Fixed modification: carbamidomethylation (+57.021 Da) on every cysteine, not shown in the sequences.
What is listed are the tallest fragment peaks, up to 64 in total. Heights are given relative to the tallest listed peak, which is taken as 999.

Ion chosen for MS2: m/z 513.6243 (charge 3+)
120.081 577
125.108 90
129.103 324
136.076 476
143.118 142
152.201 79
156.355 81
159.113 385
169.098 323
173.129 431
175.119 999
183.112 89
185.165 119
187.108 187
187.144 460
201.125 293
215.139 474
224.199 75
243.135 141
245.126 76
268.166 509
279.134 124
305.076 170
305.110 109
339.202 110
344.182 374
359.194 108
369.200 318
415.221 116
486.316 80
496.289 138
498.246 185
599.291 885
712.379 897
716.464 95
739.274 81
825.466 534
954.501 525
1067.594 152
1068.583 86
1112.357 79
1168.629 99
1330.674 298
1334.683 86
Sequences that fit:
#1 LSVATLEILTEGHR, probability 0.99
PTMs: none
Elemental formula: C67H115N19O22
Calculated monoisotopic mass: 1537.8464 Da
Backbone bonds with an ion: 10 of 13
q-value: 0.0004
Protein: Nucleoporin NUP82 (SMACR_05282, A0A8S8ZLS3)
Position in protein: 666-679
Precursor neutral mass: 1537.851 Da
Residues the ladder does not order: L1-S2, V3-A4, G12-H13
Interpreted peaks:
175.119  y1
369.200  y3
498.246  y4
599.291  y5
712.379  y6
825.466  y7
954.501  y8
1067.594  y9
1168.629  y10
201.125  b2
183.112  b2-H2O
173.129  a2
159.113  internal SV-CO
169.098  internal SV-H2O
187.108  internal SV
187.144  internal TL-CO
215.139  internal TL
243.135  internal LE
344.182  internal TLE
359.194  internal SVAT
415.221  internal ATLE

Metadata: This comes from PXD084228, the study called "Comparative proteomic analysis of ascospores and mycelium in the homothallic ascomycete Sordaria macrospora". The sample was obtained from Sordaria macrospora. Sample conditions: genotype: wild type; medium: SWG medium. The digestion used trypsin. Fragmentation: HCD; instrument: Q Exactive HF.